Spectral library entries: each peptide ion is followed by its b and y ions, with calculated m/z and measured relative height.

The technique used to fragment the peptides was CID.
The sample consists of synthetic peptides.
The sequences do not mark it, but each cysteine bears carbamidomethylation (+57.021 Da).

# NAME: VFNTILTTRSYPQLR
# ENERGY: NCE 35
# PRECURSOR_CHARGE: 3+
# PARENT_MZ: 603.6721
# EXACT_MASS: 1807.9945
|m/z|rel. int.|assignment|
|-----|-----|-----|
|247.144|70|b2|
|257.161|10|y4^2|
|361.187|20|b3|
|460.259|20|y7^2|
|462.235|30|b4|
|510.783|30|y8^2|
|513.314|160|y4|
|523.803|70|b9^2|
|561.307|90|y9^2|
|567.319|40|b10^2|
|575.319|140|b5|
|617.849|350|y10^2|
|648.851|70|b11^2|
|674.391|150|y11^2|
|676.378|30|y5|
|688.403|20|b6|
|724.915|160|y12^2|
|763.410|90|y6|
|781.936|999|y13^2|
|817.949|10|b14^2|
|855.470|120|y14^2|
END

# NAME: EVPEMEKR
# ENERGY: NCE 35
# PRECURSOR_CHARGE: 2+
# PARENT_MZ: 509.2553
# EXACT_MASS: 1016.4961
|m/z|rel. int.|assignment|
|-----|-----|-----|
|175.119|20|y1|
|229.118|20|b2|
|303.214|100|y2|
|395.200|999|y6^2|
|432.257|10|y3|
|444.734|60|y7^2|
|563.297|30|y4|
|692.340|10|y5|
|715.297|30|b6|
|789.392|230|y6|
END

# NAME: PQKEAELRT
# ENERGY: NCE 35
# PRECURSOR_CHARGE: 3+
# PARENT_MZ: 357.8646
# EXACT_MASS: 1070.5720
|m/z|rel. int.|assignment|
|-----|-----|-----|
|195.129|54|y3^2|
|226.119|216|b2|
|242.132|162|b4^2|
|276.167|216|y2|
|277.650|297|b5^2|
|295.169|54|y5^2|
|342.172|162|b6^2|
|389.251|999|y3|
|398.714|54|b7^2|
|423.738|540|y7^2|
|476.764|108|b8^2|
|483.256|81|b4|
|487.767|432|y8^2|
|518.293|459|y4|
|589.330|270|y5|
|718.373|135|y6|
END

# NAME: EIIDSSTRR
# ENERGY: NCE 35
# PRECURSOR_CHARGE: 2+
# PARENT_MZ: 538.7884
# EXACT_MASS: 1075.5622
|m/z|rel. int.|assignment|
|-----|-----|-----|
|175.119|100|y1|
|243.134|60|b2|
|303.670|999|y5^2|
|361.183|60|y6^2|
|417.725|100|y7^2|
|432.268|60|y3|
|471.245|60|b4|
|474.267|300|y8^2|
|519.300|60|y4|
|606.332|140|y5|
|721.359|20|y6|
|902.458|120|b8|
END

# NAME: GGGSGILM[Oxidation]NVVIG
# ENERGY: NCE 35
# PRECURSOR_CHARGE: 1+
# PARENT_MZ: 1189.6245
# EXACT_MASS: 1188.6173
|m/z|rel. int.|assignment|
|-----|-----|-----|
|542.293|10|b7|
|689.329|30|b8|
|761.423|30|y7|
|803.372|30|b9|
|874.507|30|y8|
|902.440|300|b10|
|1001.508|410|b11|
|1075.582|30|y11|
|1114.593|999|b12|
END

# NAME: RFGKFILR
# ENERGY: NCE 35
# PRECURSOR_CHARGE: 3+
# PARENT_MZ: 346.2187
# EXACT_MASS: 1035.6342
|m/z|rel. int.|assignment|
|-----|-----|-----|
|175.119|150|y1|
|201.147|40|y3^2|
|245.150|110|b4^2|
|274.681|569|y4^2|
|288.203|999|y2|
|304.177|420|b2|
|318.684|609|b5^2|
|338.729|10|y5^2|
|361.198|669|b3|
|367.240|10|y6^2|
|375.227|140|b6^2|
|401.287|899|y3|
|431.769|60|b7^2|
|440.774|40|y7^2|
|489.293|859|b4|
|548.355|430|y4|
|636.362|30|b5|
END

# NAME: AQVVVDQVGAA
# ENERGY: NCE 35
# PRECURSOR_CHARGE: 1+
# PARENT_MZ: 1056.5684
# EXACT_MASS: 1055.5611
|m/z|rel. int.|assignment|
|-----|-----|-----|
|398.240|20|b4|
|497.308|40|b5|
|560.267|40|y6|
|612.335|40|b6|
|659.336|40|y7|
|740.394|180|b7|
|758.404|20|y8|
|839.462|829|b8|
|857.473|20|y9|
|896.484|210|b9|
|967.521|999|b10|
END

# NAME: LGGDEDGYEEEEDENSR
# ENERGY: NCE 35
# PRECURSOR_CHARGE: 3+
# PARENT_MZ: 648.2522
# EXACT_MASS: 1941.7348
|m/z|rel. int.|assignment|
|-----|-----|-----|
|228.134|40|b3|
|253.122|20|y4^2|
|262.151|40|y2|
|310.635|60|y5^2|
|343.161|100|b4|
|375.157|80|y6^2|
|376.194|220|y3|
|439.678|100|y7^2|
|472.204|260|b5|
|504.199|180|y8^2|
|505.237|280|y4|
|568.721|340|y9^2|
|587.231|300|b6|
|620.263|739|y5|
|678.763|20|y11^2|
|736.276|120|y12^2|
|749.306|500|y6|
|800.798|40|y13^2|
|807.316|999|b8|
|858.311|380|y14^2|
|878.349|440|y7|
|886.822|100|y15^2|
|915.333|320|y16^2|
|936.358|659|b9|
|1007.391|120|y8|
|1065.401|519|b10|
|1194.443|300|b11|
|1323.486|80|b12|
|1438.513|40|b13|
END